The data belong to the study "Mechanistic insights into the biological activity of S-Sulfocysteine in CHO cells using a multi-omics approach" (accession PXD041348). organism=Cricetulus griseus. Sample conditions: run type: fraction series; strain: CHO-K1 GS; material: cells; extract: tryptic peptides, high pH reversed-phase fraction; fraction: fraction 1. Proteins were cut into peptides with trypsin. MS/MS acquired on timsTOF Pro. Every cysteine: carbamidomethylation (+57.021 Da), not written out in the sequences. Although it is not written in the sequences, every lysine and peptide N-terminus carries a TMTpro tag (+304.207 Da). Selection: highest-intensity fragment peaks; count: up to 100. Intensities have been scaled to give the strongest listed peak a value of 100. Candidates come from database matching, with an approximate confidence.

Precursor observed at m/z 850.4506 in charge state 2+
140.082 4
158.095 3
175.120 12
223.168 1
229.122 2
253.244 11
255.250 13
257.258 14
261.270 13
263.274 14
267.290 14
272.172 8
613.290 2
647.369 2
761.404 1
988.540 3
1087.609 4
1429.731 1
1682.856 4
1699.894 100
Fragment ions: y1 +R 175.120 | y2 +P 272.172 | y5 +PED 613.290 | b3 +NVE 647.369 | b6 +NQV 988.540 | b7 +V 1087.609 | y1-NH3 158.095 | parent 1699.894
Hits:
- NVENQVVPEDPR [very strong, 99%]
Formula: C66[13C]7H119N19[15N]2O25; Error: +0.3 ppm; Share of listed intensity explained: 59%; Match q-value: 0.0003; Measured neutral mass: 1698.887 Da; Residues whose order the peaks leave open: N1-E3, N4-V6, P8-D10